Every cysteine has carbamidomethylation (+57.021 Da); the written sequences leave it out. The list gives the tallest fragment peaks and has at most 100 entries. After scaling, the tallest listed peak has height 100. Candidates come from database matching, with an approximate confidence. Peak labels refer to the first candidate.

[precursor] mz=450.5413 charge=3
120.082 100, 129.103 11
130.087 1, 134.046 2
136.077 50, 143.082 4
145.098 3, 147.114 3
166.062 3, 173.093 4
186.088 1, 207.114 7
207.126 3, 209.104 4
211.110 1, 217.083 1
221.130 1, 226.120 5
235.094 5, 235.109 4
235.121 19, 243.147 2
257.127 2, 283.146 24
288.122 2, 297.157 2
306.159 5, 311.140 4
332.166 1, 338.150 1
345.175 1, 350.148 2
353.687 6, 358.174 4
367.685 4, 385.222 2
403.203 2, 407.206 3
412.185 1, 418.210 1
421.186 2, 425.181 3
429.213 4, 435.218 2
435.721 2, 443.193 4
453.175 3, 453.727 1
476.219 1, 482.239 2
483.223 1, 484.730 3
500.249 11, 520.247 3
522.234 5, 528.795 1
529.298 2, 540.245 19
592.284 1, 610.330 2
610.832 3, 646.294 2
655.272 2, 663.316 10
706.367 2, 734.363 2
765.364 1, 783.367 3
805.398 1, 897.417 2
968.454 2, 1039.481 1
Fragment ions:
- y1, 134.046
- y2, 235.094
- y4, 443.193
- y5, 540.245
- y6, 655.272
- y7, 783.367
- y8, 897.417
- y9, 968.454
- y9++, 484.730
- y10, 1039.481
- y10++, 520.247
- b2, 311.140
- y2-H2O, 217.083
- y3-H2O, 288.122
- y4-H2O, 425.181
- y5-H2O, 522.234
- y7-H2O, 765.364
- y9-NH3++, 476.219
- a2, 283.146
- internal AA, 143.082
- internal AT-CO, 145.098
- internal AT, 173.093
- internal AN, 186.088
- internal YA-CO, 207.114
- internal PH-CO, 207.126
- internal HA, 209.104
- internal YA, 235.109
- internal PH, 235.121
- internal NK, 243.147
- internal AAN, 257.127
- internal PHA, 306.159
- internal DPH, 350.148
- internal NKD, 358.174
- internal AANK, 385.222
- internal PHAT, 407.206
- internal DPHA, 421.186
- internal ANKD, 429.213
- Imm-F, 120.082
- Imm-Y, 136.077
Peptide call: FYAANKDPHATD
Estimated confidence: secure
Mods: none
Formula: C60H84N16O20
Theoretical neutral mass: 1348.6048 Da
Mass error: -2.0 ppm
Intensity explained: 77%
Measured neutral mass: 1348.602 Da
Specificity: one end was not made by the enzyme

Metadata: Sample origin: Trichoplusia ni. Experimental condition: strain: High Five cells; material: purified recombinant human UBR4/KCMF1/CALM1 complex with copurified insect proteins; extract: HisTrap affinity and size-exclusion purification. Digestion protease: trypsin. Precursors were fragmented using HCD; instrument: Orbitrap Exploris 480.